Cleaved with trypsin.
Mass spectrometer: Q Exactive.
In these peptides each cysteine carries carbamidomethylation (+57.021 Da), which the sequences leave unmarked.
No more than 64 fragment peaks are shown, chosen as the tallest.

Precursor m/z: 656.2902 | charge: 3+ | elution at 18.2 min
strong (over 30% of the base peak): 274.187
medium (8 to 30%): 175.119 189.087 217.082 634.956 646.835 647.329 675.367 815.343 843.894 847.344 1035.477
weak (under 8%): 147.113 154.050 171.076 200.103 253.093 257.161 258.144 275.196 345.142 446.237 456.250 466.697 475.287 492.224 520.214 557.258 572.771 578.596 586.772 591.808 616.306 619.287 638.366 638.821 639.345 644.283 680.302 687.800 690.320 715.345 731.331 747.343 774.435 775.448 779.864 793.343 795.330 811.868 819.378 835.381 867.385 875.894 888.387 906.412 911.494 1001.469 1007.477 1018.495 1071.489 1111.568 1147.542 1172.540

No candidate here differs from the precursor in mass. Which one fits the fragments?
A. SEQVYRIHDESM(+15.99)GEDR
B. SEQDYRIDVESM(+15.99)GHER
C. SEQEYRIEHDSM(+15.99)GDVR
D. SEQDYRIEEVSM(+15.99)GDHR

SEQEYRIEHDSM(+15.99)GDVR (C). Per candidate, the matched b and y ions number 5 for A, 5 for B, 18 for C and 5 for D.

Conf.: 99%
Peak annotations: y1 +R at 175.119 | y2 +V at 274.187 | y4 +GD at 446.237 | y6 +SM(+15.99) at 680.302 | y7 +D at 795.330 | y8^2+ +H at 466.697 | y12^2+ at 747.343 | y13^2+ +E at 811.868 | y14^2+ +Q at 875.894 | b2 +SE at 217.082 | b3 +Q at 345.142 | b6 +EYR at 793.343 | b8 +IE at 1035.477 | b9 +H at 1172.540 | b9^2+ at 586.772 | b10^2+ +D at 644.283 | b11^2+ +S at 687.800 | b14^2+ +M(+15.99)GD at 847.344 | y2-NH3 at 257.161 | y6-CH4SO at 616.306 | y7-CH4SO at 731.331 | y12-CH4SO^2+ at 715.345 | y13-CH4SO^2+ at 779.864 | y14-CH4SO^2+ at 843.894 | y14-NH3^2+ at 867.385 | a2 at 189.087 | a8 at 1007.477 | prec-CH4SO^3+ at 634.956 | int(HD) at 253.093